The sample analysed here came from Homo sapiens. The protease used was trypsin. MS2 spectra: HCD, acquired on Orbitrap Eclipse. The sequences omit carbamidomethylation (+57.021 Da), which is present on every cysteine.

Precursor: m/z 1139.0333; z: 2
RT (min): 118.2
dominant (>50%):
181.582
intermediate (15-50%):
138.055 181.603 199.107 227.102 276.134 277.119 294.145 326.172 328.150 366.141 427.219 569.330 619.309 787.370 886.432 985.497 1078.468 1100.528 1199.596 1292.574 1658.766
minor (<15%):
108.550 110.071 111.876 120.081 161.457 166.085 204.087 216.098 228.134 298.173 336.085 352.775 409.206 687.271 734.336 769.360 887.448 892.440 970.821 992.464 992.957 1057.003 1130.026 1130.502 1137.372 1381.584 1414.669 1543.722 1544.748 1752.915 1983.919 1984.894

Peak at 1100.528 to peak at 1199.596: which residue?
gap=99.068; residue=valine (V); residue mass=99.068

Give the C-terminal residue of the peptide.
F (phenylalanine).

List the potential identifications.
TPEVTCVVVDVSQEDPEVQF
ID confidence: almost certain
Next best: none

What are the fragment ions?
ion	m/z
int PEV	326.17
int PE	227.10
y2	294.15
b11	1199.60
b9	985.50
y5	619.31
y2-H2O	276.13
y9	1078.47
b4	427.22
b8	886.43
b7	787.37
b2	199.11
y11	1292.57
b3	328.15
y2-NH3	277.12
b15	1658.77
b10	1100.53
b18	1983.92
F immonium	120.08
y6	734.34
precursor-NH3^2+	1130.50
precursor-H2O^2+	1130.03
b13	1414.67
int SQ	216.10
b14	1543.72
int VQ	228.13
b4-H2O	409.21
b7-H2O	769.36
y1	166.09

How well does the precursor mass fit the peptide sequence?
The calculated value is m/z 1139.0332, and the resulting error is +0.1 ppm.

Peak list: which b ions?
b2, b3, b4, b7, b8, b9, b10, b11, b13, b14, b15 and b18.